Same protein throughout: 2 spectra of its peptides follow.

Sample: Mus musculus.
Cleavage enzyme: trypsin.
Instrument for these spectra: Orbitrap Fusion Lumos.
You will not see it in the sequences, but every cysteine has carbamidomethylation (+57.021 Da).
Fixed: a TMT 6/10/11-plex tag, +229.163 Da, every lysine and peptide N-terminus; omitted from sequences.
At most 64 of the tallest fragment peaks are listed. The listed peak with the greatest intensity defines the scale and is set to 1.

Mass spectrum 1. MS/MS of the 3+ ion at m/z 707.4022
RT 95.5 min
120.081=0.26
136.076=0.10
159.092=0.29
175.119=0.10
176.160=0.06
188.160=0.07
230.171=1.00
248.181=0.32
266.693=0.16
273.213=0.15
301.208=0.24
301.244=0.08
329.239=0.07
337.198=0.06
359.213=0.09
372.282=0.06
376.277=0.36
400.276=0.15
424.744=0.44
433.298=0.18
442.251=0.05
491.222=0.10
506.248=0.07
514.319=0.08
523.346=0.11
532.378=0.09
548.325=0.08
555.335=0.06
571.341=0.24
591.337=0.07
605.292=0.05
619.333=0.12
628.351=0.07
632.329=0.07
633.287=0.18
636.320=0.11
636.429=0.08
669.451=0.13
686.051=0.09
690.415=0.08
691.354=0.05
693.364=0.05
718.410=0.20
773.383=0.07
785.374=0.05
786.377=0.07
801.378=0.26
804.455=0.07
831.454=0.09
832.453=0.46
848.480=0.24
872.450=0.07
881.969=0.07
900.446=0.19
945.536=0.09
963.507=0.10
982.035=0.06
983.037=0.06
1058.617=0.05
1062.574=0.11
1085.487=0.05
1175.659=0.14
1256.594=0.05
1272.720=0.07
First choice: AVNGFNILVDGGSDRK
Reliability: secure
Other possibilities: none found
Fragment matches: 230.17 whole tag, 832.45 b6, 424.74 y6++, 376.28 y1, 120.08 imm. F, 848.48 y6, 571.34 b4, 301.21 b1, 718.41 b5, 266.69 y2++, 400.28 b2, 273.21 a1, 1175.66 y9, 1062.57 y8, 963.51 y7, 831.45 y6-NH3, 532.38 y2, 945.54 b7, 514.32 b3, 690.42 a5, 804.46 a6, 1272.72 b10, 372.28 a2, 1058.62 b8

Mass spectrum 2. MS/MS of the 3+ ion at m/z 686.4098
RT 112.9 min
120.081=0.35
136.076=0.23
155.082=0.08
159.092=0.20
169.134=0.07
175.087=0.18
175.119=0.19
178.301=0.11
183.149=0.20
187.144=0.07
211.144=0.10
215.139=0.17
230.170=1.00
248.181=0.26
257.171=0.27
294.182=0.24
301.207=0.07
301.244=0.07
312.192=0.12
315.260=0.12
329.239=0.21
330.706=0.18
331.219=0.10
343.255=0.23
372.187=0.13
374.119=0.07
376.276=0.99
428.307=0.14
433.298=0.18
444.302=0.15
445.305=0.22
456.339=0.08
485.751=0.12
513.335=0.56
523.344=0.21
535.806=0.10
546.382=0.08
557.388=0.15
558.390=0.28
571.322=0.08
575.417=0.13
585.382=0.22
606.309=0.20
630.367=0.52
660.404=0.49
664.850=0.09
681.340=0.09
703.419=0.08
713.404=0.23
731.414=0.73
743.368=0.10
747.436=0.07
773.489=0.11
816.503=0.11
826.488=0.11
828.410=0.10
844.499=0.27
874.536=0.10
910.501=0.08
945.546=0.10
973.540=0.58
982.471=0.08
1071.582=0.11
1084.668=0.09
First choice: VVSN[Deamidated]TIEPLTLFHK
Reliability: secure
Other possibilities: none found
Fragment matches: 230.17 whole tag, 376.28 y1, 731.41 b5, 973.54 b7, 513.34 y2, 630.37 b4, 660.40 y3, 120.08 imm. F, 844.50 b6, 257.17 y2++, 294.18 internal PLT-H2O, 713.40 b5-H2O, 329.24 b1, 183.15 internal PL-CO, 330.71 y3++, 215.14 internal TI, 428.31 b2, 312.19 internal PLT, 816.50 a6, 773.49 y4, 826.49 b6-H2O, 945.55 a7, 874.54 y5, 211.14 internal PL, 1084.67 y7, 703.42 a5, 301.24 a1, 187.14 internal TI-CO

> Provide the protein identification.
Microtubule-associated protein 1A (Map1a, Q9QYR6).